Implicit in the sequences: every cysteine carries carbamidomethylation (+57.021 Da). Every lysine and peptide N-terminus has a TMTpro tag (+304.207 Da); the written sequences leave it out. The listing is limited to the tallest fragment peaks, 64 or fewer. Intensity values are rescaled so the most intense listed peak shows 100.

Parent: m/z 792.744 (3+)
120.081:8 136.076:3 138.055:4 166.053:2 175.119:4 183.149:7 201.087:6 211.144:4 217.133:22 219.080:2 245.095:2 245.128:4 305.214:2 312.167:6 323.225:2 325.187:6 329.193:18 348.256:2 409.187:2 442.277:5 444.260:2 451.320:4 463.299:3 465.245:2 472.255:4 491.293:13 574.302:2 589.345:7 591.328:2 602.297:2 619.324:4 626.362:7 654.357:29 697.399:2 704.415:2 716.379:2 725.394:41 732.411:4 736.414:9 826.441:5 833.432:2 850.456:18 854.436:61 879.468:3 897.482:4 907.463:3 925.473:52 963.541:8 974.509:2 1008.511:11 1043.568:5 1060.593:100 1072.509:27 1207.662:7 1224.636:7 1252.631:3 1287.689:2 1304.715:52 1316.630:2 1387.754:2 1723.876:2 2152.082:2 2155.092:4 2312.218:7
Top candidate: WYAEAM(ox)PFPLNFFLPGR (confident)
Modifications: oxidation on M6
Elemental formula: C110[13C]7H163N23[15N]2O26S
Matched intensity: 92%
Backbone bonds with an ion: 15 of 16
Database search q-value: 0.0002
Precursor neutral mass: 2375.210 Da
Order taken from the database: P15-G16
Labelled peaks: 1060.593 -> y9, 854.436 -> b4, 1304.715 -> y11, 925.473 -> b5, 725.394 -> b3, 654.357 -> b2, 1072.509 -> b6, 217.133 -> internal PF-28, 329.193 -> y3, 850.456 -> y7, 491.293 -> b1, 1008.511 -> b6-64, 736.414 -> y6, 963.541 -> y8, 120.081 -> immonium F, 589.345 -> y5, 1207.662 -> y10, 626.362 -> a2, 183.149 -> internal PL-28, 325.187 -> internal PLN, 201.087 -> internal AE, 312.167 -> y3-17, 442.277 -> y4, 826.441 -> a4, 1043.568 -> y9-17, 472.255 -> internal FPLN, 175.119 -> y1, 211.144 -> internal PL, 732.411 -> internal PLNFFL, 619.324 -> internal PLNFF, 897.482 -> a5, 245.128 -> internal PF, 463.299 -> a1, 907.463 -> b5-18, 1252.631 -> b8-64, 136.076 -> immonium Y, 1316.630 -> b8, 833.432 -> y7-17, 1387.754 -> y12-64, 1723.876 -> b12-64, 409.187 -> internal NFF, 305.214 -> whole tag, 716.379 -> internal PFPLNF, 1287.689 -> y11-17, 697.399 -> a3, 245.095 -> internal M(ox)P, 219.080 -> internal AM(ox)

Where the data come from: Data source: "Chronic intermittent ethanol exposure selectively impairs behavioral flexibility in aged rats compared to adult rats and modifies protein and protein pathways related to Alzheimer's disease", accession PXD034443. Species: Rattus norvegicus. Sample conditions: material: hippocampus; time: aged (70 weeks old at start); tmt mix: ethanol gavage and water gavage rats; fraction: 24. The digestion used trypsin. The experiment used Q Exactive HF as its mass spectrometer.